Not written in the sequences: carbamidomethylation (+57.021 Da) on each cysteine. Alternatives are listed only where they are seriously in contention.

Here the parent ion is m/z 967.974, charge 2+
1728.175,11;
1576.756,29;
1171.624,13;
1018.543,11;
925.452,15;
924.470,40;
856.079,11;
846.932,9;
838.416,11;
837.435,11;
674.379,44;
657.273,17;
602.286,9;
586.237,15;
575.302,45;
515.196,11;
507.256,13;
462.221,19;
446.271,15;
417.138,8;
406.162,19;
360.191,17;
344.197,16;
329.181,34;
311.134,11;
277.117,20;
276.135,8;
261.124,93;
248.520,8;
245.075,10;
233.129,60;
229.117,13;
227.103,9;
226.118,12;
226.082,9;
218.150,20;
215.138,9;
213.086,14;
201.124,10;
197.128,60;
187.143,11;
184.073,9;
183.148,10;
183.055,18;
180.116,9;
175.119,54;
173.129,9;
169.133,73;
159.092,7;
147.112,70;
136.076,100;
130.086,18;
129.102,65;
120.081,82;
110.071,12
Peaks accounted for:
ion	m/z
imm. Y	136.076
b2	261.124
imm. F	120.081
int(PV-CO)	169.133
y1	147.112
y1-H2O	129.102
a2	233.129
int(PV)	197.128
y5	575.302
y6	674.379
y8	924.470
y3-H2O	329.181
y2	218.150
int(FE)	277.117
int(FEE)	406.162
y4	462.221
y1-NH3	130.086
b3	360.191
int(PVF)	344.197
int(LD)	229.117
b4	507.256
y7	837.435
y2-NH3	201.124
int(DE)	245.075
Peptide: YPVFEEFVSYVLDEAK
Posterior probability: 0.99
PTMs: none | Chemical formula: C93H131N17O28 | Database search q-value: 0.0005 | Neutral mass: 1933.933 Da | Stretches of unproven order: Y1-P2, E5-V8, D13-E14

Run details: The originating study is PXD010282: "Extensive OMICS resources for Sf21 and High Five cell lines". The study's record names Spodoptera frugiperda and Trichoplusia ni. Enzyme: trypsin. Multiply charged fragments may be listed at their singly charged m/z, since the data were charge-deconvoluted.